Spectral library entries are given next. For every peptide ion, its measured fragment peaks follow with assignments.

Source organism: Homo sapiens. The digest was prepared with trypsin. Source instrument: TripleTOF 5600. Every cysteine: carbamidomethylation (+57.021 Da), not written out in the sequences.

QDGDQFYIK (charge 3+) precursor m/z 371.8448
84.046|195
84.082|109 "K-NH3 immonium"
86.097|145 "L/I immonium"
101.073|46
102.054|99
120.082|310 "F immonium"
129.064|77
129.102|142 "y1-H2O"
130.085|149 "y1-NH3"
136.076|236 "Y immonium"
147.111|389 "y1"
197.129|895
225.124|251
227.068|87 "b2-NH3"
231.109|43
241.082|136
242.188|87 "y2-H2O"
244.094|56 "b2"
249.160|177
259.093|187
260.196|999 "y2"
277.155|62 "y4-NH3++"
283.104|53 "b3-H2O"
283.151|44
301.111|53 "b3"
305.618|158
306.103|50
314.626|115
319.617|85
326.166|59
328.125|74
335.105|47
353.106|78
354.162|239
385.150|77
389.240|289
398.120|68
398.136|77 "b4-H2O"
399.124|71
415.165|65
416.138|183 "b4"
423.232|65
423.260|692 "y3"
433.167|161
482.249|65
482.269|62
483.190|46
483.209|105
500.255|133
500.271|286
500.304|49
516.206|43 "a5"
518.256|154
518.286|652
526.180|87 "b5-H2O"
527.174|99 "b5-NH3"
544.175|85
544.201|190 "b5"
570.316|115
570.333|152 "y4"
656.243|44
674.244|55 "b6-NH3"
Est. probability: 0.99

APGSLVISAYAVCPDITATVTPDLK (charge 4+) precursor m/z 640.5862
86.095|759 "L/I immonium"
120.080|340
133.036|203
136.074|704 "Y immonium"
183.111|209
201.118|226
213.082|938
224.102|290
229.121|248
242.109|213
255.141|246
260.196|340 "y2"
272.170|234
295.142|320 "b4-H2O"
298.172|270
314.135|428 "int. TPD"
326.161|226
337.183|382
355.203|254
373.121|795
375.225|224 "y3"
409.193|295
409.218|320
427.198|224
454.274|438 "y4-H2O"
472.272|999 "y4"
472.294|320
480.260|297
498.279|253
507.286|224 "b6-H2O"
544.234|231
567.363|273
569.244|230
573.318|543 "y5"
573.340|612
583.315|224
584.318|224
594.313|311
626.833|303 "y12-H2O++"
638.381|528 "b7"
669.332|612
669.359|204
670.350|346
672.401|293 "y6"
673.386|247
683.363|252
773.446|519 "y7"
774.425|252
778.425|381
796.435|224
796.471|471 "b9"
797.429|291
800.377|659
802.394|268
844.477|614 "y8"
945.519|268 "y9"
946.505|226
946.558|242
948.439|276
959.493|438
1030.555|533 "b11"
1129.599|207
1270.713|268 "y12"
1271.674|274
Est. probability: 0.99